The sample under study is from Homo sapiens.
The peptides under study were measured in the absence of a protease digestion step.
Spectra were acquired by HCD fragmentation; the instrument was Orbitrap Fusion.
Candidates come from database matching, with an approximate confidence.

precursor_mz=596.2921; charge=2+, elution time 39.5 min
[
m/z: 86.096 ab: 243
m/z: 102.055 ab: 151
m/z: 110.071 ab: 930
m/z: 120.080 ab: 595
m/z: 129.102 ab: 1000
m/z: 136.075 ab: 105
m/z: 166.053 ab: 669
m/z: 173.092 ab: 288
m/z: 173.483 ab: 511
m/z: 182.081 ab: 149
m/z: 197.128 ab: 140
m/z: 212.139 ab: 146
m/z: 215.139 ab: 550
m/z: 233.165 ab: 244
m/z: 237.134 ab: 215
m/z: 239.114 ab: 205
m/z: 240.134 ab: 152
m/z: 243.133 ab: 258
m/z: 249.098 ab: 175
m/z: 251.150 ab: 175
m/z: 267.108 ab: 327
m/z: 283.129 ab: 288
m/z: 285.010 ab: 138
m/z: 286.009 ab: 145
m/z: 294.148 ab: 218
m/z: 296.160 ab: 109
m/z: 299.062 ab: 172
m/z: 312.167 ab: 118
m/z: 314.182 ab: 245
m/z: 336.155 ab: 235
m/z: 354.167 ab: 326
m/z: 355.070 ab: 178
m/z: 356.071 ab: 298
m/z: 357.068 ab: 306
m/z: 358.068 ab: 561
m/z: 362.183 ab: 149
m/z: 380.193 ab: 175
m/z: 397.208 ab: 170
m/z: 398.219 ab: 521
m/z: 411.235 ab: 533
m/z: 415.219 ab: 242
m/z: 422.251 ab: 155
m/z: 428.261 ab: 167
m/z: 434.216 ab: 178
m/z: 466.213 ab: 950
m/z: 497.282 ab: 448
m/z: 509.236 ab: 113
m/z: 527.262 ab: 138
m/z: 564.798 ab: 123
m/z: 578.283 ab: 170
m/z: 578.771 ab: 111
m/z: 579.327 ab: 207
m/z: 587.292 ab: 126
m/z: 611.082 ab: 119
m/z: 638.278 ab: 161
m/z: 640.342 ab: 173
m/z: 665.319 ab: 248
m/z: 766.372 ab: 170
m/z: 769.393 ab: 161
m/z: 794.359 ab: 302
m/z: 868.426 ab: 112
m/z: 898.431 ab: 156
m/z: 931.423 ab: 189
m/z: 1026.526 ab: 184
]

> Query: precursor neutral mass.
M = (m/z − 1.00728) × 2 = 1190.570 Da.

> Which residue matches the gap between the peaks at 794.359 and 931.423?
They sit 137.064 apart, and that matches histidine (H) (residue mass 137.059).

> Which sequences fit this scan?
FLHELEEKM(ox)
Conf.: confident
Next best: n/a

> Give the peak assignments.
466.21 -> y_7(2+), 110.07 -> immonium H, 166.05 -> y_1, 120.08 -> immonium F, 398.22 -> b_3, 794.36 -> y_6, 665.32 -> y_5, 233.17 -> a_2, 86.10 -> immonium L/I, 294.15 -> y_2, 931.42 -> y_7, 1026.53 -> b_8, 434.22 -> y_7-CH4SO(2+), 380.19 -> internal-LHE, 640.34 -> b_5, 769.39 -> b_6, 898.43 -> b_7, 102.06 -> immonium E, 362.18 -> internal-LHE-H2O, 527.26 -> b_4, 509.24 -> internal-HELE

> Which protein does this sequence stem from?
Nuclear pore complex protein Nup155 (NUP155, O75694), residues 1140 to 1148.